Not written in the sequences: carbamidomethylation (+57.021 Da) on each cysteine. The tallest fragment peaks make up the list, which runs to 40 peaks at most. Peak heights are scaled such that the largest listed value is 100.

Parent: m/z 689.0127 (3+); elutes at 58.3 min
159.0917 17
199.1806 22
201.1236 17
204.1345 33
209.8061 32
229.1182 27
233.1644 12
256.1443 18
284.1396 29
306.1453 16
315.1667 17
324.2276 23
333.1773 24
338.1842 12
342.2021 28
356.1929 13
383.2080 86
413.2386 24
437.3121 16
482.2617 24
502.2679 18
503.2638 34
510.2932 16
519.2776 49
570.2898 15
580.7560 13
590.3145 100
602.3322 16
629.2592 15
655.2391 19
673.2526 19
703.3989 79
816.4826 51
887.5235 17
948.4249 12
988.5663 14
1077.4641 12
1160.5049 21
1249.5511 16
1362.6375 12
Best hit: VGAGAFVCGEETALIASVEGK
Chance of being right: 99%
Close rivals: none
Precursor error: -1.7 ppm
Matched intensity: 56%
Protein: Hydrogenase subunit (hoxF, P74024)
Residues whose order the peaks leave open: V1-A5, C8-E10, S17-V18, G20-K21
Annotation: 201.1236 = internal VE-28; 204.1345 = y2; 229.1182 = internal VE; 315.1667 = y3-18; 333.1773 = y3; 338.1842 = b5-18; 356.1929 = b5; 503.2638 = b6; 519.2776 = y5; 590.3145 = y6; 602.3322 = b7; 703.3989 = y7; 816.4826 = y8; 887.5235 = y9; 948.4249 = b10; 988.5663 = y10; 1077.4641 = b11; 1160.5049 = b12-18; 1249.5511 = b13; 1362.6375 = b14

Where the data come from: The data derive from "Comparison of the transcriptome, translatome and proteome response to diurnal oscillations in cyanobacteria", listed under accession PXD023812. The sample was prepared from Synechocystis sp. PCC 6803 substr. GT-I. Recorded for this sample: strain: PCC 6803 substrain GT-I; material: cells; medium: BG-11; setting: turbidostat photobioreactor, artificial day-night light regime, 7% CO2. The peptides result from digestion with trypsin. These are HCD spectra acquired on Q Exactive HF.